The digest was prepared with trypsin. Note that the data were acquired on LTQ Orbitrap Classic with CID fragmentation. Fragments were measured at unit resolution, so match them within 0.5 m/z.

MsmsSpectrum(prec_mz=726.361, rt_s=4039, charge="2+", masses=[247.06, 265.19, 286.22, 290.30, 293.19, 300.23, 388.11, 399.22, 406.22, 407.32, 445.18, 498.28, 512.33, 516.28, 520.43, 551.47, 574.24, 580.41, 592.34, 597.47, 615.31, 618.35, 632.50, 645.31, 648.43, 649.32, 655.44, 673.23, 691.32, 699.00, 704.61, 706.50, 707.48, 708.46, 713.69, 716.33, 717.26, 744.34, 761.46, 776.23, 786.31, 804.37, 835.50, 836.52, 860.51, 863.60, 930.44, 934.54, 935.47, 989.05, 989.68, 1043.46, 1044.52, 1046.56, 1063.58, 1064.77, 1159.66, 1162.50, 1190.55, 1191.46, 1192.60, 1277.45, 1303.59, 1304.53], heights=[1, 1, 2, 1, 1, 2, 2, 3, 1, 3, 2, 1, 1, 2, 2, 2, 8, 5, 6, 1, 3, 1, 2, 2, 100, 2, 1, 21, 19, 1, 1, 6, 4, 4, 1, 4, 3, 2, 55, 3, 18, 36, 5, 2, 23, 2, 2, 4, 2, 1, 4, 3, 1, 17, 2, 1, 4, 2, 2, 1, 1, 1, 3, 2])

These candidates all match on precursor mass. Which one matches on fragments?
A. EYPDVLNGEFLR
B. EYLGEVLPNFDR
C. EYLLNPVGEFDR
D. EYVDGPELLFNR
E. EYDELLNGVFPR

Choose B, EYLGEVLPNFDR. b and y ions matched in the spectrum: 5 for A, 16 for B, 8 for C, 5 for D and 6 for E.

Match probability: 99%
Peak identities: b5-H2O 574.24, y10²⁺ 580.41, b5 592.34, y5 648.43, y5 13C 649.32, b6-H2O 673.23, b6 691.32, y6-NH3 744.34, y6 761.46, b7-H2O 786.31, b7 804.37, y7 860.51, y8 989.68, y9 1046.56, y10 1159.66